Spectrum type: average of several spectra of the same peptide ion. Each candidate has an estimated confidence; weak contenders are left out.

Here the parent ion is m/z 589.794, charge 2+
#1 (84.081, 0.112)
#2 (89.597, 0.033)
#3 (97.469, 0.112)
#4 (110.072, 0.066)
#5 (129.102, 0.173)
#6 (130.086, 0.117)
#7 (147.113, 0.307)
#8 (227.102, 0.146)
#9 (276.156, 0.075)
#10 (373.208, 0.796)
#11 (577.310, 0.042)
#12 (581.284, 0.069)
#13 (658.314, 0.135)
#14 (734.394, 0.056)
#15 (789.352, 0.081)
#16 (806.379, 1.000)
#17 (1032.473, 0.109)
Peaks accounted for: 147.113 y(1), 276.156 y(2), 373.208 y(3), 577.310 b(5), 806.379 b(7), 1032.473 b(9), 129.102 y(1)-18, 130.086 y(1)-17, 789.352 b(7)-17, 581.284 precursor-17^2, 227.102 internal PE, 84.081 imm K-17
Putative IDs:
1. RSYVANDPEK 90%
PTMs: none | Theoretical neutral mass: 1177.5728 Da | Order not fixed by the main ion series: R1-A5, N6-D7

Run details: Organism of origin: Escherichia coli. The data were collected using HCD fragmentation.